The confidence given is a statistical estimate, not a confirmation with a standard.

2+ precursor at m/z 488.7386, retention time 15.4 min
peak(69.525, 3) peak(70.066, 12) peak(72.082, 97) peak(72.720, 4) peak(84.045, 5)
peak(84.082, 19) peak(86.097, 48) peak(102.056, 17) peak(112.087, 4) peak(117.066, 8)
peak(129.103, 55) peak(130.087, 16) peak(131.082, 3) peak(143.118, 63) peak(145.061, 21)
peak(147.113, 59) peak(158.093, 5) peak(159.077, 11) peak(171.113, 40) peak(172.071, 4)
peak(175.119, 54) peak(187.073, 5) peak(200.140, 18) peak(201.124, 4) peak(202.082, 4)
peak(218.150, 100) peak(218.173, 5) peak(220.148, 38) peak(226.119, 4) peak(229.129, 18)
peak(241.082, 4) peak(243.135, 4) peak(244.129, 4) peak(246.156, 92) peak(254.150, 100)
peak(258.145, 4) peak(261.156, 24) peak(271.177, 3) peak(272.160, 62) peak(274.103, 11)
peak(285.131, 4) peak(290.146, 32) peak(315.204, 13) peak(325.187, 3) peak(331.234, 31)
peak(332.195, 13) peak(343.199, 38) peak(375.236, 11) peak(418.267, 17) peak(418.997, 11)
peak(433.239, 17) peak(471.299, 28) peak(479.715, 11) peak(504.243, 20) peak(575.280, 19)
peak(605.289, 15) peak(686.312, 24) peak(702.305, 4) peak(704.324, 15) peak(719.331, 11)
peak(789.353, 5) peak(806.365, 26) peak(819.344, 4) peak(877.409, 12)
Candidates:
1) VASNGDTANK | 99%
Theoretical neutral mass: 975.4621 Da | Precursor mass error: +0.5 ppm | Bond coverage: 8 of 9 | Organism: Drosophila melanogaster | Order not shown by the fragments: G5-D6
Ions assigned:
  72.082 immonium V
  84.082 immonium K-NH3
  129.103 y1-H2O+
  130.087 y1-NH3+
  143.118 a2+
  147.113 y1+
  171.113 b2+
  244.129 y2-NH3+
  258.145 b3+
  261.156 y2+
  274.103 internal-GDT
  332.195 y3+
  433.239 y4+
  605.289 y6+
  702.305 y7-NH3+
  719.331 y7+
  806.365 y8+
  877.409 y9+

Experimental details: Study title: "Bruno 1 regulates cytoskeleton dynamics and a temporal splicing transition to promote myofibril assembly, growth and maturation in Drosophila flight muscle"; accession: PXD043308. organism=Drosophila melanogaster. Conditions of this sample: material: flight muscle. Peptides were produced with trypsin as the protease. Which instrument and fragmentation? Q Exactive HF and HCD.